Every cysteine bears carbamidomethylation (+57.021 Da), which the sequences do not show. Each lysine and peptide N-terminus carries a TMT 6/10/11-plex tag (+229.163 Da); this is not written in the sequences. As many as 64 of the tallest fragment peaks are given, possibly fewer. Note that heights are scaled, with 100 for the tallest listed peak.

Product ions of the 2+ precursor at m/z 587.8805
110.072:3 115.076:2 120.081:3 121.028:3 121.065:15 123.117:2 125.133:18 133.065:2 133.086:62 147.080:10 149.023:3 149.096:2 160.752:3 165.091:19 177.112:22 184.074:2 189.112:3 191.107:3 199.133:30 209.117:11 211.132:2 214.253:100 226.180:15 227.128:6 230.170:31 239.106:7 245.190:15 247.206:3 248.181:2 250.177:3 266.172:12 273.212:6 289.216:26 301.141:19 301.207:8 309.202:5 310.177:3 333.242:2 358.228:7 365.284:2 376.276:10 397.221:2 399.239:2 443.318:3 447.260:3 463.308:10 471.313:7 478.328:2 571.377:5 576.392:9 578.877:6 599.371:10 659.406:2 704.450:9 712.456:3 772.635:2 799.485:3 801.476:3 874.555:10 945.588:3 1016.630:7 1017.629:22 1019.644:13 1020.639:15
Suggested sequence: AGIQLSK 98%
Matched intensity: 21%
Cleavages seen: 6 of 6
Protein match: Glyceraldehyde-3-phosphate dehydrogenase (D7RF64)
Residues whose order the peaks leave open: none
Peak annotations:
tag ion: 230.170
a1: 273.212
b1: 301.207
b2: 358.228
y1: 376.276
a3: 443.318
y2: 463.308
b3: 471.313
a4: 571.377
y3: 576.392
p-H2O 2+: 578.877
b4: 599.371
y4: 704.450
b5: 712.456
b6: 799.485
y6: 874.555

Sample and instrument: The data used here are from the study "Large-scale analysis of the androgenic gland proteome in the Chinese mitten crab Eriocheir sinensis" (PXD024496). Sample source (organism): Eriocheir sinensis. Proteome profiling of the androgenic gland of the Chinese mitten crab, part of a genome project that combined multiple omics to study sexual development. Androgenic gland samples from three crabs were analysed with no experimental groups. Androgenic glands ground in liquid nitrogen, sonicated in lysis buffer, proteins digested; peptides likely fractionated and analysed by LC-MS/MS on a Q Exactive HF. Conditions of this sample: material: androgenic gland. The peptides result from digestion with trypsin. The fragmentation method was HCD, and the measurements were made on Q Exactive HF.